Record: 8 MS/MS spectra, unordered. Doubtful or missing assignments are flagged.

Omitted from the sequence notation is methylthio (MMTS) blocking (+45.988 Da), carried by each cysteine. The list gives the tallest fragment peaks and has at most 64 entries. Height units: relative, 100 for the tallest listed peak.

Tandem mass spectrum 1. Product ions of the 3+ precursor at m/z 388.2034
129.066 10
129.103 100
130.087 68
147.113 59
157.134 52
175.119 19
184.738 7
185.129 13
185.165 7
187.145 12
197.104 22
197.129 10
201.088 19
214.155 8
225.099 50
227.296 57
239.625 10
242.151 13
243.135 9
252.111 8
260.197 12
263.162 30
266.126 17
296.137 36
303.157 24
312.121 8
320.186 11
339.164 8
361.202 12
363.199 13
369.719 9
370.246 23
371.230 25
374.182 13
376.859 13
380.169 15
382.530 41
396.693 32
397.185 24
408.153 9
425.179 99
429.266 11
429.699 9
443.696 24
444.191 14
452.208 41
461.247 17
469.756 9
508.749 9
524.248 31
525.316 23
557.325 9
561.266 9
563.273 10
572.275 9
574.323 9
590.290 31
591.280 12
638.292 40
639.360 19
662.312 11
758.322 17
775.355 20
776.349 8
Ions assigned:
147.11	y1
260.20	y2
525.32	y4
263.16	y4^2
639.36	y5
320.19	y5^2
369.72	y6^2
425.18	b4
524.25	b5
638.29	b6
775.36	b7
452.21	b8^2
508.75	b9^2
129.10	y1-H2O
130.09	y1-NH3
370.25	y3-H2O
371.23	y3-NH3
361.20	y6-NH3^2
225.10	b2-H2O
296.14	b3-H2O
408.15	b4-NH3
758.32	b7-NH3
443.70	b8-NH3^2
397.19	a4
382.53	precursor-NH3^3
214.16	internal QL-CO
242.15	internal QL
252.11	internal NH
266.13	internal HQ
380.17	internal NHQ
Peptide call: QNAE[-18.0106]VNHQLK
Probability: 0.75
Alternatives: other [0.25]

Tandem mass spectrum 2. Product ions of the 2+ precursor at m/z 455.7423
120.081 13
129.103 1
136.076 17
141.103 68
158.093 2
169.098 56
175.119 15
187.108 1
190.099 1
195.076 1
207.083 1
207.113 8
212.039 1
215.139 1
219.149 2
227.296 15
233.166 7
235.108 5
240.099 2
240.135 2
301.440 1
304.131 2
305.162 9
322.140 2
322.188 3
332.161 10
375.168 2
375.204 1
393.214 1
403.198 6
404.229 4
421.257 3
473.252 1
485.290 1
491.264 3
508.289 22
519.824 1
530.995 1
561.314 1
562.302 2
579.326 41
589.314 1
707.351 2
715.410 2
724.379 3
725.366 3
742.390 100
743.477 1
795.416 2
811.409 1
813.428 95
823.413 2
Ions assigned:
175.12	y1
322.19	y2
421.26	y3
508.29	y4
579.33	y5
742.39	y6
813.43	y7
169.10	b2
332.16	b3
403.20	b4
158.09	y1-NH3
305.16	y2-NH3
404.23	y3-NH3
491.26	y4-NH3
561.31	y5-H2O
562.30	y5-NH3
724.38	y6-H2O
725.37	y6-NH3
795.42	y7-H2O
141.10	a2
375.20	a4
187.11	internal SV
207.11	internal AY-CO
235.11	internal AY
304.13	internal YAS-H2O
322.14	internal YAS
120.08	imm F
136.08	imm Y
Peptide call: PAYASVFR
Probability: 0.99
Mods: none
Protein: Ribosome biogenesis protein BRX1 homolog 1 (BRIX1-1, Q9LE16)
Protein's organism: Arabidopsis thaliana

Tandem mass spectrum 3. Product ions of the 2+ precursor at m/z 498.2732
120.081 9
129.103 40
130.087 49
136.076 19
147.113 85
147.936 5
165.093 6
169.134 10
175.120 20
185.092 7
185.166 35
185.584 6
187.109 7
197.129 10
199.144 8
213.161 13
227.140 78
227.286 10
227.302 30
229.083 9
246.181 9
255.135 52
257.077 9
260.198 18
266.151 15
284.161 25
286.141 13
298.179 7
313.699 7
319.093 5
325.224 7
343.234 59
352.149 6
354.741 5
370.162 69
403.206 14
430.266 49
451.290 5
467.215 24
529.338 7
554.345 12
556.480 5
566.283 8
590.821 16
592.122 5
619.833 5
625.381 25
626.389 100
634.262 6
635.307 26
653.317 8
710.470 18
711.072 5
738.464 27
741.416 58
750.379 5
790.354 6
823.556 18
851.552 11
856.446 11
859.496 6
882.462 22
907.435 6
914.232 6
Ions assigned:
147.11	y1
246.18	y2
343.23	y3
430.27	y4
529.34	y5
626.39	y6
313.70	y6^2
741.42	y7
856.45	y8
255.14	b2
370.16	b3
467.22	b4
566.28	b5
653.32	b6
129.10	y1-H2O
130.09	y1-NH3
325.22	y3-H2O
352.15	b3-H2O
635.31	b6-H2O
227.14	a2
169.13	internal PV-CO
185.09	internal SP
187.11	internal VS
197.13	internal PV
266.15	internal PVS-H2O
284.16	internal PVS
Peptide call: [+26.0157]-LDDPVSPVK
Probability: 0.85
Alternatives: other [0.15]
Mods: an acetaldehyde adduct on the N-terminus

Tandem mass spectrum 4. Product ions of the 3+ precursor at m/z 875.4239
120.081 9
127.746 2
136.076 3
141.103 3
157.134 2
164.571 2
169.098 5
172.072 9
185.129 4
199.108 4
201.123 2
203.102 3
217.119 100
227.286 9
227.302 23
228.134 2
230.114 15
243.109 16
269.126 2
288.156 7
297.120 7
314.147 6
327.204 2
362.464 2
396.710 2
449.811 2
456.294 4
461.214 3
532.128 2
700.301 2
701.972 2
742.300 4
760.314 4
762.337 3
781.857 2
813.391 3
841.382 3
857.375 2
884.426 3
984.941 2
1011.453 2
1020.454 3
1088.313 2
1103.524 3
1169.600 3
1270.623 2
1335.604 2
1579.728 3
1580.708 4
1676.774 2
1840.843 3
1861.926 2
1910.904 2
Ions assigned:
217.12	y2
288.16	y3
172.07	b2
243.11	b3
314.15	b4
461.21	b5
984.94	b19^2
1020.45	b20^2
199.11	y2-H2O
297.12	b4-NH3
1011.45	b20-H2O^2
1103.52	b22-H2O^2
141.10	internal AP-CO
157.13	internal AI-CO
169.10	internal AP
185.13	internal AI
203.10	internal TT
228.13	internal IN
120.08	imm F
Peptide call: GNAAFSSGDFTTAINHFTEAIALAPT
Probability: 0.90
Mods: none
Specificity: one end was not made by the enzyme

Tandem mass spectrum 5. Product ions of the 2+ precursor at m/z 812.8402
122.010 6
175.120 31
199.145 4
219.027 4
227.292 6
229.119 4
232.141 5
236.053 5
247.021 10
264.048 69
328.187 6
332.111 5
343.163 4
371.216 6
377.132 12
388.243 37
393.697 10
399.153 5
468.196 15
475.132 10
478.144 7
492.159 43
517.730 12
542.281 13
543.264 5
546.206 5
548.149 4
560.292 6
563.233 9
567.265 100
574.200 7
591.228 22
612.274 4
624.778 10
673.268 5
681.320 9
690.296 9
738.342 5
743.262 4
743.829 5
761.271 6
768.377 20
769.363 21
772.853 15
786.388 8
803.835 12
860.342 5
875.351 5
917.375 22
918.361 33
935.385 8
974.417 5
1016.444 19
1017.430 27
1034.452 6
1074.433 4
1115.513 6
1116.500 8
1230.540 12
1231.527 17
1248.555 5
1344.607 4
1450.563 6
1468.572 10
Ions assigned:
175.12	y1
388.24	y3
560.29	y5
786.39	y7
393.70	y7^2
935.39	y8
468.20	y8^2
1034.45	y9
517.73	y9^2
567.27	y10^2
1248.56	y11
624.78	y11^2
681.32	y12^2
738.34	y13^2
264.05	b2
377.13	b3
492.16	b4
591.23	b5
690.30	b6
1450.56	b13
371.22	y3-NH3
542.28	y5-H2O
543.26	y5-NH3
768.38	y7-H2O
769.36	y7-NH3
917.38	y8-H2O
918.36	y8-NH3
1016.44	y9-H2O
1017.43	y9-NH3
1115.51	y10-H2O
1116.50	y10-NH3
1230.54	y11-H2O
1231.53	y11-NH3
1344.61	y12-NH3
247.02	b2-NH3
475.13	b4-NH3
574.20	b5-NH3
673.27	b6-NH3
122.01	a1
236.05	a2
563.23	a5
803.84	precursor-H2O^2
199.15	internal VV
229.12	internal ID
328.19	internal IDV
343.16	internal NID
399.15	internal PEGD
612.27	internal PEGDGR
Peptide call: CNIDVVCPEGDGRR
Probability: 0.99
Mods: only the fixed ones
Protein: Protease 1 (P15636)
Protein's organism: Achromobacter lyticus
Specificity: one end was not made by the enzyme

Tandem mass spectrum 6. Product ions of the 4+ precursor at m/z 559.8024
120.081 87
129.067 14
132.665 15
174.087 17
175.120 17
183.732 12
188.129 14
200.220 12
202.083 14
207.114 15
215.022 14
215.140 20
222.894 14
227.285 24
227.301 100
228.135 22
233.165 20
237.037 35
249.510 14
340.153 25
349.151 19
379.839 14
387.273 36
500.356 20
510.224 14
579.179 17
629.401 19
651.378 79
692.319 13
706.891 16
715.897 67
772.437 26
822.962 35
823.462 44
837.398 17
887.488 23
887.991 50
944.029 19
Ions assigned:
651.38	y12^2
715.90	y13^2
772.44	y14^2
822.96	y15^2
887.49	y16^2
944.03	y17^2
202.08	b2
349.15	b3
692.32	b6
706.89	y13-H2O^2
174.09	a2
215.14	internal TL
120.08	imm F
823.46	y15^2+i
887.99	y16^2+i
Peptide call: NSFIETLEGWARTVVTGRAK selected as M+1
Probability: 0.90
Mods: none

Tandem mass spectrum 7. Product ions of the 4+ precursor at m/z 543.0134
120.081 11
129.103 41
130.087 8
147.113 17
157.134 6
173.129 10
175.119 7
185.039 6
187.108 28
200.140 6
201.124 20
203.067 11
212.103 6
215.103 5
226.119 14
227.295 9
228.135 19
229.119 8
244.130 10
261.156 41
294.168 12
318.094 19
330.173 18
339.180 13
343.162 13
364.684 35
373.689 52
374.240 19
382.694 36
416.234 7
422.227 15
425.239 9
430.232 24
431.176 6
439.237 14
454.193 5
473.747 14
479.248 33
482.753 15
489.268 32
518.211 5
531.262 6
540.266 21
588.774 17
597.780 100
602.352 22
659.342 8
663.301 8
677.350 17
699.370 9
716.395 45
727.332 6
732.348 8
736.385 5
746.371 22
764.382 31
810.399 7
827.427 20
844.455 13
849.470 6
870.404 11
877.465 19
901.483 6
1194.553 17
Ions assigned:
147.11	y1
261.16	y2
374.24	y3
489.27	y4
602.35	y5
716.40	y6
844.46	y7
294.17	b2
422.23	b4
479.25	b5
677.35	b7
339.18	b7^2
764.38	b8
382.69	b8^2
877.47	b9
439.24	b9^2
482.75	b10^2
540.27	b11^2
1194.55	b12
597.78	b12^2
663.30	b13^2
727.33	b14^2
129.10	y1-H2O
130.09	y1-NH3
244.13	y2-NH3
699.37	y6-NH3
827.43	y7-NH3
659.34	b7-H2O
330.17	b7-H2O^2
746.37	b8-H2O
373.69	b8-H2O^2
430.23	b9-H2O^2
473.75	b10-H2O^2
531.26	b11-H2O^2
588.77	b12-H2O^2
736.39	a8
849.47	a9
173.13	internal SL-CO
200.14	internal NL-CO
201.12	internal SL
203.07	internal SD
226.12	internal AGP
228.14	internal NL
229.12	internal LD
318.09	internal SDD
343.16	internal NLD
431.18	internal LSDD
Peptide call: RHGAGPTSLSDDMQNLDINK
Probability: 0.99
Mods: none
Specificity: one end was not made by the enzyme

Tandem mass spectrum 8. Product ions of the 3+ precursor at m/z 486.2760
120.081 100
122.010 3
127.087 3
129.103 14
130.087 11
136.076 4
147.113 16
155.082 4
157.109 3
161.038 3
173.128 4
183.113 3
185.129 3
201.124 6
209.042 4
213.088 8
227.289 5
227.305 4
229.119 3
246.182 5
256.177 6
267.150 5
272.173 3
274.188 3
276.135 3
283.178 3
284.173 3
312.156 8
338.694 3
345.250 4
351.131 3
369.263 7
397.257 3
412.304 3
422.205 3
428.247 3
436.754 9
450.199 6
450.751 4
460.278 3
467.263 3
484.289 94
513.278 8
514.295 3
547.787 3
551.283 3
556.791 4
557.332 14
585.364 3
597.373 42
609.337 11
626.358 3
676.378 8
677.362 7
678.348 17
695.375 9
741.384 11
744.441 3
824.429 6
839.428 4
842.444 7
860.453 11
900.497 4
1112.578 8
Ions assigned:
147.11	y1
246.18	y2
345.25	y3
173.13	y3^2
460.28	y4
557.33	y5
626.36	y6
860.45	y8
256.18	b2
369.26	b3
484.29	b4
597.37	b5
744.44	b6
900.50	b8
450.75	b8^2
1112.58	b10
556.79	b10^2
129.10	y1-H2O
130.09	y1-NH3
695.38	y7-H2O
842.44	y8-H2O
120.08	b2-NH3^2
467.26	b4-NH3
547.79	b10-H2O^2
201.12	internal ID-CO
213.09	internal PD
229.12	internal ID
312.16	internal PDV
Peptide call: RVIDLFSS[-18.0106]PDVVK
Probability: 0.60
Alternatives: RVIDLFS[-18.0106]SPDVVK [0.25]
The site of the modification is ambiguous.

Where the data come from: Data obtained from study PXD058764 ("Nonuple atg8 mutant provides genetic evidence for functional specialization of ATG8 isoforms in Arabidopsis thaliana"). The sample originates from Arabidopsis thaliana. The study tests whether the nine ATG8 isoforms of Arabidopsis thaliana have specialised functions, using a nonuple atg8 mutant complemented with single isoforms. Proximity labelling proteomics (TurboID fused to ATG8A or ATG8H, with TurboID alone as control) in seedlings under nitrogen starvation or control medium identifies isoform-specific interactors. Recorded for this sample: strain: Col-0; material: seedlings, 7-day-old; extract: streptavidin pull-down of biotinylated proteins, on-bead trypsin digest. The protein sample was treated with trypsin for digestion. The fragmentation method was HCD, and the measurements were made on Orbitrap Exploris 480.